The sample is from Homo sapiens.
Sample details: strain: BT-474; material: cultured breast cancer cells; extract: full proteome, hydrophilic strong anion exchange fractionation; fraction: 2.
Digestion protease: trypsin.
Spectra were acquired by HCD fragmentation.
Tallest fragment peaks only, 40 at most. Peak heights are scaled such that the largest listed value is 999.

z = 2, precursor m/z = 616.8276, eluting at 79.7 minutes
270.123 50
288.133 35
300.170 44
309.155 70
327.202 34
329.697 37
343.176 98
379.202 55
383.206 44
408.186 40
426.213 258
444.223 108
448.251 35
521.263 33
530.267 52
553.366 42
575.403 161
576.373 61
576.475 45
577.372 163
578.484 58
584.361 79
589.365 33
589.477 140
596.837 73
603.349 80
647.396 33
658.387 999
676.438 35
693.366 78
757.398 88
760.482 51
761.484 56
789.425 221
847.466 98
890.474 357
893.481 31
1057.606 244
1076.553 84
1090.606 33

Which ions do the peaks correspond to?
448.251 (y4); 658.387 (y6); 329.697 (y6++); 789.425 (y7); 890.474 (y8); 1076.553 (y9); 343.176 (b2); 444.223 (b3); 530.267 (y9-NH3++); 426.213 (b3-H2O); 270.123 (internal-WT-H2O); 288.133 (internal-WT)

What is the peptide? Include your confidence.
#1 [Carbamyl]-LWTMPISSVR | 99%

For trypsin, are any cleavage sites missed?
It has none.

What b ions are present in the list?
b2 and b3.

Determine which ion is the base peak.
m/z 658.387 is y6: the last 6 residues (PISSVR), charge 1+.